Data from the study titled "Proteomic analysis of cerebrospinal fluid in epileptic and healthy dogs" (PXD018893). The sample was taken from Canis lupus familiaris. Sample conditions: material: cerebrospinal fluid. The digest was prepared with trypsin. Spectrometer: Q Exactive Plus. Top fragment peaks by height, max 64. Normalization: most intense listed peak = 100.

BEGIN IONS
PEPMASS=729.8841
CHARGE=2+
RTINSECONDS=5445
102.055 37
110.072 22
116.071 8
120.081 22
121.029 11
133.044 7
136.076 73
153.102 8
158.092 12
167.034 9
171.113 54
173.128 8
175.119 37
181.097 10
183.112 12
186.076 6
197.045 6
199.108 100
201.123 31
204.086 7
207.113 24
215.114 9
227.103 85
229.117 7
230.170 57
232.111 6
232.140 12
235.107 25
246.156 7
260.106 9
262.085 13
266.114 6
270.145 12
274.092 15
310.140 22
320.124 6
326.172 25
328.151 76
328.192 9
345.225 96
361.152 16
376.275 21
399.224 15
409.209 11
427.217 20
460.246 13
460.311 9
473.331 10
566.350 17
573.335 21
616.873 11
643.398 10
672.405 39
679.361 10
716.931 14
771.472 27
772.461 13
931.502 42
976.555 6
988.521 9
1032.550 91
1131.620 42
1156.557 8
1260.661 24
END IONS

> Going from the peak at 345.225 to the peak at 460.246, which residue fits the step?
The observed gap, 115.021, agrees with the residue mass of aspartate (D), 115.027.

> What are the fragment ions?
175.119 y(1) +R, 232.140 y(2) +G, 345.225 y(3) +L, 460.246 y(4) +D, 573.335 y(5) +L, 672.405 y(6) +V, 771.472 y(7) +V, 931.502 y(8) +C[Carbamidomethyl], 1032.550 y(9) +T, 1131.620 y(10) +V, 1260.661 y(11) +E, 679.361 y(12)^2 +P, 199.108 b(2) +TP, 328.151 b(3) +E, 427.217 b(4) +V, 158.092 y(1)-NH3, 215.114 y(2)-NH3, 181.097 b(2)-H2O, 310.140 b(3)-H2O, 409.209 b(4)-H2O, 171.113 a(2), 399.224 a(4), 173.128 VT-CO internal, 183.112 VT-H2O internal, 201.123 VT internal, 227.103 PE internal, 229.117 EV internal, 232.111 C[Carbamidomethyl]V-CO internal, 260.106 C[Carbamidomethyl]V internal, 262.085 TC[Carbamidomethyl] internal, 326.172 PEV internal, 361.152 VTC[Carbamidomethyl] internal, 102.055 immonium E, 133.044 immonium C(cam)

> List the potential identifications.
TPEVTC[Carbamidomethyl]VVLDLGR [confident]

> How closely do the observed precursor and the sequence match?
Compared with the calculated m/z (729.8847), the error amounts to -0.8 ppm.